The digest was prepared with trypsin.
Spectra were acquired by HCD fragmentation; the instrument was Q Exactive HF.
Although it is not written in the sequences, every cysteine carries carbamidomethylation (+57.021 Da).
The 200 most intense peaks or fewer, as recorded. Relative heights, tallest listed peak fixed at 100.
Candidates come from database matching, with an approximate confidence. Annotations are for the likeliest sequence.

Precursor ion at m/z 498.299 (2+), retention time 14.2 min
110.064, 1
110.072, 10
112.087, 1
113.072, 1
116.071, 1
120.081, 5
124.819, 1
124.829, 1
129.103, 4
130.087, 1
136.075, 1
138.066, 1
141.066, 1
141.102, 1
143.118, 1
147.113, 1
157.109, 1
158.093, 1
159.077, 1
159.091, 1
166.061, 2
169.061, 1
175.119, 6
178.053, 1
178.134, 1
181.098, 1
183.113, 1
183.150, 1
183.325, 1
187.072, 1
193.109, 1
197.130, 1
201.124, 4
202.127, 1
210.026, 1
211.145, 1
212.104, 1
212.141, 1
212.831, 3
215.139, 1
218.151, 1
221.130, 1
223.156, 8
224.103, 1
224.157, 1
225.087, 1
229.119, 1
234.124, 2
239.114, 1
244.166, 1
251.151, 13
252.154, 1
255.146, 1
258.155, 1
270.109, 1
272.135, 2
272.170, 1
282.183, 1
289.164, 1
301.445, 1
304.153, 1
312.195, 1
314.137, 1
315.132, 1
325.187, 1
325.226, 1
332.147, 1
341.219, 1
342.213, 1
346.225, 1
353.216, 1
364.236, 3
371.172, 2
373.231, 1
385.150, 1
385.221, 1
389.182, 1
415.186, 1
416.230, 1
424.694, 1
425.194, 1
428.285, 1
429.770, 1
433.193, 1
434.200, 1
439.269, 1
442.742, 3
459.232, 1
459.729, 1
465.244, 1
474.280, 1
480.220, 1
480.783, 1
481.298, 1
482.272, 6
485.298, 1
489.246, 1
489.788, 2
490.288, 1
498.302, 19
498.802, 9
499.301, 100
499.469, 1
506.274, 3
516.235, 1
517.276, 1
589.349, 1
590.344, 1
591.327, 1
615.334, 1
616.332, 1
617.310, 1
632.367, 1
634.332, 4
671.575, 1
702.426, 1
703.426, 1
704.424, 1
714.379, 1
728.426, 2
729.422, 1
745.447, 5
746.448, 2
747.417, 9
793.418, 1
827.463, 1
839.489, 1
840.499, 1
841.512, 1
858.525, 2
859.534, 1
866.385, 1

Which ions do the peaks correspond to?
498.302 p++ | 251.151 b2 | 110.072 Imm-H | 498.802 p++ isotope | 223.156 a2 | 175.119 y1 | 120.081 Imm-F | 745.447 y6 | 364.236 b3 | 728.426 y6-NH3 | 746.448 y6 isotope | 858.525 y7 | 489.788 p-NH3++ | 346.225 b3-H2O | 632.367 y5 | 112.087 Imm-R-NH3 | 272.170 y2 | 255.146 y2-NH3 | 252.154 b2 isotope | 841.512 y7-NH3 | 490.288 p-NH3++ isotope | 429.770 y7++ | 615.334 y5-NH3 | 474.280 int(LFGR) | 158.093 y1-NH3 | 157.109 y1-H2O | 859.534 y7 isotope | 485.298 y4 | 224.157 a2 isotope | 373.231 y6++

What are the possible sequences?
HLLFGRPR
Estimated confidence: almost certain, 98%

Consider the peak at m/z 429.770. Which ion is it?
The peak at m/z 429.770 is assigned to y7++, which represents the last 7 residues (LLFGRPR), charge 2+.